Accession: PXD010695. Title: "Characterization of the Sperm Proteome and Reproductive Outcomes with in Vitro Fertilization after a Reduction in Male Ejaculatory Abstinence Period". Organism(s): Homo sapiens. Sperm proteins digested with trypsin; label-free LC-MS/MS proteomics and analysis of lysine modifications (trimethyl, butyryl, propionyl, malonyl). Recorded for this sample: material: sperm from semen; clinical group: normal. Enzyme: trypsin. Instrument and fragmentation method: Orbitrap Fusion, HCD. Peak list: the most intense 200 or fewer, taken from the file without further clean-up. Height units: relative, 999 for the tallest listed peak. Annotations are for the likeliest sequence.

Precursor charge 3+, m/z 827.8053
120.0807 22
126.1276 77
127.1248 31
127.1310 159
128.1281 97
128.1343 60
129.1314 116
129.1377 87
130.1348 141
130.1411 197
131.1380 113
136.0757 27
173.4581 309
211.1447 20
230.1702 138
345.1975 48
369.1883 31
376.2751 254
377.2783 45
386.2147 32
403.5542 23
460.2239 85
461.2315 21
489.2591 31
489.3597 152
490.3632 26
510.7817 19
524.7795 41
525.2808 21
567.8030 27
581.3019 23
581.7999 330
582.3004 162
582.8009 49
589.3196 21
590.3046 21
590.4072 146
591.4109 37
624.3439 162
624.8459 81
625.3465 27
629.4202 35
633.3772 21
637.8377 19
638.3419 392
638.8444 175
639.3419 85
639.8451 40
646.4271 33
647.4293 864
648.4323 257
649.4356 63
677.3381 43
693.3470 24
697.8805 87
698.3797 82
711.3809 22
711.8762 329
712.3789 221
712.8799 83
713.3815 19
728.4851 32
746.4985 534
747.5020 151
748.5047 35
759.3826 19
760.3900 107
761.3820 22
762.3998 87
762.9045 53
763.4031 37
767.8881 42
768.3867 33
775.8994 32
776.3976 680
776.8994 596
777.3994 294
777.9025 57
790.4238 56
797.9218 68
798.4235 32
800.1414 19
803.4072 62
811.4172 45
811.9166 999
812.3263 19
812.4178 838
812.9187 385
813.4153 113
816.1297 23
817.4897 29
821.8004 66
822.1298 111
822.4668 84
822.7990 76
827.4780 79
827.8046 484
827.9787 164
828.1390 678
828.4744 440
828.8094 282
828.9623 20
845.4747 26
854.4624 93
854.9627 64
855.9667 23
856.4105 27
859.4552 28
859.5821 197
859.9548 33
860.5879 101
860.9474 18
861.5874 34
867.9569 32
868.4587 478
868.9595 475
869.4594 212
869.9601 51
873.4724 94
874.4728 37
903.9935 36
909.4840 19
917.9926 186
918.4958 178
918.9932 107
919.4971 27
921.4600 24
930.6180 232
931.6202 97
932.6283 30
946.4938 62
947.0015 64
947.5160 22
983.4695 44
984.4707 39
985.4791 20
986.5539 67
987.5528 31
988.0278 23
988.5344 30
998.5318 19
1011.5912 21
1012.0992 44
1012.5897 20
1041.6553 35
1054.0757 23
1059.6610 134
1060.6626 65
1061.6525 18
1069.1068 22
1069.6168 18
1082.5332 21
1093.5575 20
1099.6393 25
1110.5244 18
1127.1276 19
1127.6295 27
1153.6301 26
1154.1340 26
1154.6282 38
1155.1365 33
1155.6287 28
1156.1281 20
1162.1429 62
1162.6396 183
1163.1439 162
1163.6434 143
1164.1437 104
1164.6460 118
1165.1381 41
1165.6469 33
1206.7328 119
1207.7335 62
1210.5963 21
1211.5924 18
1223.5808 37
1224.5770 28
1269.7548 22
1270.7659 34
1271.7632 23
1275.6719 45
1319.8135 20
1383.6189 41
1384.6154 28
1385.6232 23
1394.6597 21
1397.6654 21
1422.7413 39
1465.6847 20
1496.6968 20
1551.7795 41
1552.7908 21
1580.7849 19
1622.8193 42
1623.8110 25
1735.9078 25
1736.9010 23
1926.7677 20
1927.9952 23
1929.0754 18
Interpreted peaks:
120.0807,imm F
126.1276,reporter
127.1248,reporter
127.1310,reporter
128.1281,reporter
128.1343,reporter
129.1314,reporter
129.1377,reporter
130.1348,reporter
130.1411,reporter
131.1380,reporter
230.1702,intact tag
345.1975,b1
376.2751,y1
377.2783,y1 isotope
460.2239,b2
461.2315,b2 isotope
489.2591,b4++
489.3597,y2
490.3632,y2 isotope
524.7795,b5++
525.2808,b5++ isotope
581.7999,b6++
582.3004,b6++ isotope
582.8009,b6++ 2nd isotope
590.4072,y3
591.4109,y3 isotope
629.4202,y4-H2O
638.3419,b7++
638.8444,b7++ isotope
639.3419,b7++ 2nd isotope
639.8451,b7++ 3rd isotope
647.4293,y4
648.4323,y4 isotope
649.4356,y4 2nd isotope
711.8762,b8++
712.3789,b8++ isotope
712.8799,b8++ 2nd isotope
713.3815,b8++ 3rd isotope
728.4851,y5-H2O
746.4985,y5
747.5020,y5 isotope
748.5047,y5 2nd isotope
767.8881,b9-NH3++
768.3867,b9-NH3++ isotope
776.3976,b9++
776.8994,b9++ isotope
777.3994,b9++ 2nd isotope
777.9025,b9++ 3rd isotope
803.4072,b10-NH3++
811.9166,b10++
812.4178,b10++ isotope
812.9187,b10++ 2nd isotope
813.4153,b10++ 3rd isotope
817.4897,b3
821.8004,parent-H2O+++
822.1298,parent-NH3+++
822.4668,parent-NH3+++ isotope
822.7990,parent-NH3+++ 2nd isotope
827.8046,parent+++
828.1390,parent+++ isotope
828.4744,parent+++ 2nd isotope
828.8094,parent+++ 3rd isotope
859.4552,b11-H2O++
859.5821,y6
859.9548,b11-H2O++ isotope
860.5879,y6 isotope
861.5874,y6 2nd isotope
868.4587,b11++
868.9595,b11++ isotope
869.4594,b11++ 2nd isotope
869.9601,b11++ 3rd isotope
909.4840,b12-NH3++
917.9926,b12++
918.4958,b12++ isotope
918.9932,b12++ 2nd isotope
919.4971,b12++ 3rd isotope
930.6180,y7
931.6202,y7 isotope
932.6283,y7 2nd isotope
946.4938,b13++
947.0015,b13++ isotope
988.0278,b14-H2O++
988.5344,b14-H2O++ isotope
1011.5912,y14++
1012.0992,y14++ isotope
1041.6553,y8-H2O
1059.6610,y8
1060.6626,y8 isotope
1069.1068,y15++
1069.6168,y15++ isotope
1206.7328,y9
1207.7335,y9 isotope
1275.6719,b7
1319.8135,y10
1422.7413,b8
1551.7795,b9
1552.7908,b9 isotope
1622.8193,b10
1623.8110,b10 isotope
1735.9078,b11
1736.9010,b11 isotope
Proposed sequence: (+229.16)-DDK(+229.16)C(+57.02)ANLFEALVGTLK(+229.16)
Estimated probability: 99%
Modified residues: a TMT 6/10/11-plex tag on the N-terminus, a TMT 6/10/11-plex tag on K3, carbamidomethylation on C4 and a TMT 6/10/11-plex tag on K16
Chemical formula: C102[13C]12H188N23[15N]3O32S
Backbone bonds with an ion: 15 of 15
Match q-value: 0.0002
Source protein: Costars family protein ABRACL (ABRACL, Q9P1F3)
Protein's organism: Homo sapiens
Precursor neutral mass: 2480.394 Da
Order not shown by the fragments: none
Apparently also in the isolation window: (+229.16)-DLMGNILLC(+57.02)GGSTMLSGFPNR (3+), giving y3 386.2147, b3 589.3196, y5 590.3046, y6 677.3381, b5 760.3900, y7 790.4238, b6 873.4724, y8 921.4600, b7 986.5539, b8 1099.6393, y12 1223.5808, y13 1383.6189, y14 1496.6968